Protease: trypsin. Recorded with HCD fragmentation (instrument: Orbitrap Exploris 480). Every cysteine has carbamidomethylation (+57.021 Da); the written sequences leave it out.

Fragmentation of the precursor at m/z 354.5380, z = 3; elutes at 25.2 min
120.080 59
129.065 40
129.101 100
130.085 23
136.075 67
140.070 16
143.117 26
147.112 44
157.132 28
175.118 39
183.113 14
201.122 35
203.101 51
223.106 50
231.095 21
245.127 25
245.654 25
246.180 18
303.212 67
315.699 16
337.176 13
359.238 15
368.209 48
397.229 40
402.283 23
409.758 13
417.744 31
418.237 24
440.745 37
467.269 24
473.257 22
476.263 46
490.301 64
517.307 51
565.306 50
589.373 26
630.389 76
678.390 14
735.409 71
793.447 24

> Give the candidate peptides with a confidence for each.
GADTKVPFVK [99%]

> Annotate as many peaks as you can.
120.080 -> F immonium, 129.065 -> b2, 129.101 -> y1-H2O, 130.085 -> y1-NH3, 147.112 -> y1, 245.654 -> y4 2+, 246.180 -> y2, 359.238 -> y6 2+, 409.758 -> y7 2+, 467.269 -> y8 2+, 490.301 -> y4, 589.373 -> y5

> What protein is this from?
DNA polymerase delta catalytic subunit (F10C2.4, P90829), residues 171 to 180.

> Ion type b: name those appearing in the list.
b2.

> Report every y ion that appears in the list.
y1, y2, y4, y5, y6, y7 and y8.